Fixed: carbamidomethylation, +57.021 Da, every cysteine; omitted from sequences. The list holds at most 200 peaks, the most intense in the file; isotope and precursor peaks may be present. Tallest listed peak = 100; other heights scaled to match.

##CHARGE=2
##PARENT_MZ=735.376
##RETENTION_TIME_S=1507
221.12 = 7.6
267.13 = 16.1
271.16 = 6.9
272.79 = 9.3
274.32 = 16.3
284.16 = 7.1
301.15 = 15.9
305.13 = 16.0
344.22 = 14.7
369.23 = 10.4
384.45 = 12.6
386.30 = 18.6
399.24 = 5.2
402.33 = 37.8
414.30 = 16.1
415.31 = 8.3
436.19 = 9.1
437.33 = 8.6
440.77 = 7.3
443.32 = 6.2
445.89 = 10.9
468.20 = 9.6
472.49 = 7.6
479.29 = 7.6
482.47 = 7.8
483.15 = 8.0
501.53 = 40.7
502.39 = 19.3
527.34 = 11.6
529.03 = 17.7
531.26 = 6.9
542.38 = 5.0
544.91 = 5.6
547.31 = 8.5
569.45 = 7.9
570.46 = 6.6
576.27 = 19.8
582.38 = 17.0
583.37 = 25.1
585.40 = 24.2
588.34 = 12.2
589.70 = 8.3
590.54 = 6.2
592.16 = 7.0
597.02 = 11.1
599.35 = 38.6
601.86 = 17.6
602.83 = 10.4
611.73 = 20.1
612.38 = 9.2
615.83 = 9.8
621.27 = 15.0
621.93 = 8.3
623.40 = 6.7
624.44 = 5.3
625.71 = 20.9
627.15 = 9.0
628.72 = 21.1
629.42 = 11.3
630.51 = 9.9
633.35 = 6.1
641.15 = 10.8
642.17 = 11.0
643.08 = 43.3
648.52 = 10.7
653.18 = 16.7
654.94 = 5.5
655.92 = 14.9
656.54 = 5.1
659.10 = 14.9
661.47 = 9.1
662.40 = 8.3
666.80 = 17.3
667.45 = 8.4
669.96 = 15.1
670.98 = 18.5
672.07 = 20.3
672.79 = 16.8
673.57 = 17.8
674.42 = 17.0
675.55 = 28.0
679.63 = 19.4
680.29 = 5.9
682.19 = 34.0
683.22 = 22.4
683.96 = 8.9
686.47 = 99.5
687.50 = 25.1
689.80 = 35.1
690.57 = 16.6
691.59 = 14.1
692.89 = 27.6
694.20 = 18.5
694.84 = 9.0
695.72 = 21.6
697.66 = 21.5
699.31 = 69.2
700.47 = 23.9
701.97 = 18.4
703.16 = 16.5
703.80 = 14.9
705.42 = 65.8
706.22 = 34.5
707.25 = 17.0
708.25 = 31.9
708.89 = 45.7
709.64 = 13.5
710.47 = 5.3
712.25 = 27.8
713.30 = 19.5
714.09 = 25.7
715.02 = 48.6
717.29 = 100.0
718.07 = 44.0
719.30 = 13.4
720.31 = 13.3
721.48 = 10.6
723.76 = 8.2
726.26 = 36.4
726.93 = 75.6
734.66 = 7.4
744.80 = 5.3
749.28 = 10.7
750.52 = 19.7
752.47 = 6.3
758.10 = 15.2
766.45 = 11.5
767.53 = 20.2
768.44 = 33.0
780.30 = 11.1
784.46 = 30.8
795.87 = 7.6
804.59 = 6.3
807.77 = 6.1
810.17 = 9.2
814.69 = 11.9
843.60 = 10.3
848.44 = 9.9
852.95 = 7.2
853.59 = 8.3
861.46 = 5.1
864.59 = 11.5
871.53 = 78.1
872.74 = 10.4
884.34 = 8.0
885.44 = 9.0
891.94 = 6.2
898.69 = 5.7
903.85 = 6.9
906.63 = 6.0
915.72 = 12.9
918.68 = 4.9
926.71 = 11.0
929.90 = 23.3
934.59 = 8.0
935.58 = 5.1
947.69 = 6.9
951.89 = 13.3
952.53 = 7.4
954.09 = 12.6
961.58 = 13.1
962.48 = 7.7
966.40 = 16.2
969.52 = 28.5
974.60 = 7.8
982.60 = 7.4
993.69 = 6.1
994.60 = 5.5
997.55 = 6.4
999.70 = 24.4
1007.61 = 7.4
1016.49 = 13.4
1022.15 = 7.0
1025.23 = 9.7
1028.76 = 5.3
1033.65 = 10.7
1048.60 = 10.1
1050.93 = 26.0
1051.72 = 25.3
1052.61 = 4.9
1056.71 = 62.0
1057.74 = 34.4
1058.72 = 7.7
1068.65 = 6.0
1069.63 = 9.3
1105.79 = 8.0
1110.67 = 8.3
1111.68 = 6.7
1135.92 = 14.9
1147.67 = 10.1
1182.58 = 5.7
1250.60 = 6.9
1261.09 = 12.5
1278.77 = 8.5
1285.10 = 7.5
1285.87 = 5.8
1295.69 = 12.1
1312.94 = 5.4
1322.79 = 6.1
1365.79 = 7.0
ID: GQDLGQGQGQVQVR (prob. 99%)
Modifications: none; Chemical formula: C59H100N22O22; Share of listed intensity explained: 23%; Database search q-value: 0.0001; Organism: Canis lupus; Observed mass: 1468.737 Da
Interpreted peaks:
686.47 → y6
871.53 → y8
1056.71 → y10
643.08 → y12 2+
501.53 → y4
599.35 → b6
402.33 → y3
726.26 → prec-H2O 2+
1057.74 → y10 isotope
784.46 → b8
969.52 → b10
687.50 → y6 isotope
999.70 → y9
386.30 → a4
529.03 → y10 2+
582.38 → b6-NH3
274.32 → y2
414.30 → b4
301.15 → b3
1295.69 → b13
766.45 → b8-H2O
629.42 → y5
612.38 → y5-NH3
982.60 → y9-NH3
952.53 → b10-NH3
284.16 → b3-NH3
443.32 → a5
1068.65 → b11

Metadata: The sample is from Canis lupus familiaris. Sample conditions: treatment: GST-galectin 8 pull-down; extract: apical biotinylation and two-step affinity purification. The peptides result from digestion with trypsin. The instrument was LTQ Orbitrap Elite, and the fragmentation method was CID. Low-resolution MS/MS; allow 0.5 m/z on fragment masses.